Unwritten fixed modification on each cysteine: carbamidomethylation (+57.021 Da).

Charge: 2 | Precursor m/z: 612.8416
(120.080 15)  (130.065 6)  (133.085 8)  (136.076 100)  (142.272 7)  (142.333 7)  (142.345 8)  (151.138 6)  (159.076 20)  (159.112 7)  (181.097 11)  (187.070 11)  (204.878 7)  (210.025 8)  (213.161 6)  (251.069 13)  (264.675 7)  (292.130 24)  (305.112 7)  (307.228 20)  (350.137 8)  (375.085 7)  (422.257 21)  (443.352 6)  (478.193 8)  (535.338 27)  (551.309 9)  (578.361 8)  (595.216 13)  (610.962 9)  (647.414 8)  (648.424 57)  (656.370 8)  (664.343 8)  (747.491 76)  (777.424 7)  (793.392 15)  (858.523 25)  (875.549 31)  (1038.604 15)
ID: DAYQVILDGVK[Label:2H(4)], probability 0.99
Mods: a SILAC label on K11 | Chemical formula: C55H85[2H]4N13O18 | Calculated monoisotopic mass: 1223.6700 Da | Precursor error: -1.1 ppm | Explained intensity: 68% | Protein: Apoptosis inhibitor 5 (API5, Q9BZZ5) | Residues the ladder does not order: D1-A2, G9-V10
Peak assignments: imm(Y) 136.076, y1 151.138, a2 159.076, b2 187.070, internal VI 213.161, internal YQ 292.130, y3 307.228, b3 350.137, y4 422.257, b4 478.193, y5 535.338, y6 648.424, y7 747.491, y8-17 858.523, y8 875.549, y9 1038.604

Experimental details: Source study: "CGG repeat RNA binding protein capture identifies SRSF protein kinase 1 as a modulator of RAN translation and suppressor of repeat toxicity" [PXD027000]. organism=Homo sapiens. Recorded for this sample: strain: HEK293T; material: cells; extract: FLAG pull-down of PP7-tagged RNA. The digesting enzyme was trypsin. Instrument and fragmentation method: Orbitrap Fusion, HCD.